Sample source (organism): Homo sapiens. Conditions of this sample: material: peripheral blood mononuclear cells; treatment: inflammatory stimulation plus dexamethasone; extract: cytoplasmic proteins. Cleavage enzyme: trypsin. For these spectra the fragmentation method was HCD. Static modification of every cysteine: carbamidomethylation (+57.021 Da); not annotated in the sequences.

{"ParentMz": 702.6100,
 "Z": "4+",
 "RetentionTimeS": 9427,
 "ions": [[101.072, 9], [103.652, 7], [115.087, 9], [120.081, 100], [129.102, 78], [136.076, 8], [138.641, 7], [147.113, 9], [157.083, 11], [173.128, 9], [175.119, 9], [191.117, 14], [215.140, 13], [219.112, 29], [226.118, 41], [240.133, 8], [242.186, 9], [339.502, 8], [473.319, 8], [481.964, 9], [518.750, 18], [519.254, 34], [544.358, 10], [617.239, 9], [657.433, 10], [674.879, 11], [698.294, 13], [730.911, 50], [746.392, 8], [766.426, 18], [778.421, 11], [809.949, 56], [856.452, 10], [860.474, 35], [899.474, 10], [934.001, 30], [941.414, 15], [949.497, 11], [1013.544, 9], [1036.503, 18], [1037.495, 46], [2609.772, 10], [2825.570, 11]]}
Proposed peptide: EKEDDVPQFTSAGENFDKLLAGKLR - strong
Chemical formula: C123H195N33O42
Explained intensity: 51%
From protein: Cytosol aminopeptidase (LAP3, P28838)
Neutral mass: 2806.411 Da
Residues whose order the peaks leave open: E1-D5, V6-Q8, G13-L19, G22-L24
Assignments: imm(Q) = 101.072 | imm(F) = 120.081 | y_1 = 175.119 | int(PQ) = 226.118 | b_2-H2O = 240.133 | int(KL) = 242.186 | y_4 = 473.319 | y_5 = 544.358 | b_5 = 617.239 | y_6 = 657.433 | b_6-H2O = 698.294 | y_13++ = 730.911 | y_14++ = 766.426 | y_15++ = 809.949 | y_16++ = 860.474 | y_17++ = 934.001 | b_8 = 941.414